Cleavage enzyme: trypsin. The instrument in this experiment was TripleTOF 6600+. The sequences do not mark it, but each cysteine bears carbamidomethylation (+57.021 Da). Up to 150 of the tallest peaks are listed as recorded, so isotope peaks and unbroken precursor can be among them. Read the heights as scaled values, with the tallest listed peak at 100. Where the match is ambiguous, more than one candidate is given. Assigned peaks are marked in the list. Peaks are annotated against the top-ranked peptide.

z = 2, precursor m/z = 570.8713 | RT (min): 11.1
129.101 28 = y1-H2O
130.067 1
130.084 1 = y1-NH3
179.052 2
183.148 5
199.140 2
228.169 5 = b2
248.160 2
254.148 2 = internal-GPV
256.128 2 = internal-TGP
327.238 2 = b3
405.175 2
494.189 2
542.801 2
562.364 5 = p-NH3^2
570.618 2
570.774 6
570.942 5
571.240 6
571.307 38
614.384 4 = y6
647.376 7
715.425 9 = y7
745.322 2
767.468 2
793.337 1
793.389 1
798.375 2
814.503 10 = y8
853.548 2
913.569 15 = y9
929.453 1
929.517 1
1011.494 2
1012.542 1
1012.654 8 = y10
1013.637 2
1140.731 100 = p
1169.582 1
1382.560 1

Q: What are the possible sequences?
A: KVVVTTGPVIK (confident)

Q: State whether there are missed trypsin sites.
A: Cleavage was missed after K1, for a total of 1.

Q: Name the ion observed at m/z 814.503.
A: You are looking at y8 at m/z 814.503, which corresponds to the last 8 residues (VTTGPVIK), charge 1+.

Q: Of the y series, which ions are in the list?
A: y6, y7, y8, y9 and y10.